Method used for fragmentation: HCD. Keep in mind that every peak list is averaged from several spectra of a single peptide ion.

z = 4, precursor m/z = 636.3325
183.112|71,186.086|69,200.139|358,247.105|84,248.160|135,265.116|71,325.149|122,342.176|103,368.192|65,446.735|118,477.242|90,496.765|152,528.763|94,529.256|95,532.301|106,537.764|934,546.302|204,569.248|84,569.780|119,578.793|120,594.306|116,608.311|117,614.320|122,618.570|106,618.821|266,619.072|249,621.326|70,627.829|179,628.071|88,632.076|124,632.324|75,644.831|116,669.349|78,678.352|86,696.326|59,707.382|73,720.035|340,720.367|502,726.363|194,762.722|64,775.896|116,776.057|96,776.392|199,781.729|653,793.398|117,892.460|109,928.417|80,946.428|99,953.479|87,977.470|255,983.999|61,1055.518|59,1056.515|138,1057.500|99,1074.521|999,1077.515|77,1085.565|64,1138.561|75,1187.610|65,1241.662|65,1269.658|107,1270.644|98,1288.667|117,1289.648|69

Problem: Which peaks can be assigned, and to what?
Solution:
| m/z | ion |
|---|---|
| 183.112 | b2-NH3 |
| 186.086 | int(GQ) |
| 200.139 | b2 |
| 247.105 | int(YT-H2O) |
| 248.160 | y2 |
| 265.116 | int(YT) |
| 368.192 | b4-NH3 |
| 496.765 | b9²⁺ |
| 528.763 | y9-H2O²⁺ |
| 529.256 | y9-NH3²⁺ |
| 537.764 | y9²⁺ |
| 546.302 | b10²⁺ |
| 594.306 | y10²⁺ |
| 608.311 | int(PREPQ) |
| 618.570 | y21⁴⁺ |
| 618.821 | b11-H2O²⁺ |
| 627.829 | b11²⁺ |
| 632.076 | prec-NH3⁴⁺ |
| 632.324 | prec-NH3⁴⁺ isotope |
| 644.831 | y11²⁺ |
| 669.349 | b12-H2O²⁺ |
| 678.352 | b12²⁺ |
| 696.326 | int(PPSREE) |
| 707.382 | int(PREPQV) |
| 720.035 | y18³⁺ |
| 720.367 | y18³⁺ isotope |
| 726.363 | y12²⁺ |
| 762.722 | y19³⁺ |
| 775.896 | y13²⁺ |
| 776.392 | y13²⁺ isotope |
| 781.729 | y20³⁺ |
| 977.470 | y8 |
| 1056.515 | y9-H2O |
| 1057.500 | y9-NH3 |
| 1074.521 | y9 |
| 1187.610 | y10 |
| 1270.644 | y11-H2O |

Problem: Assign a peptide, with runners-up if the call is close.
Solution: AKGQPREPQVYTLPPSREEMTK, secure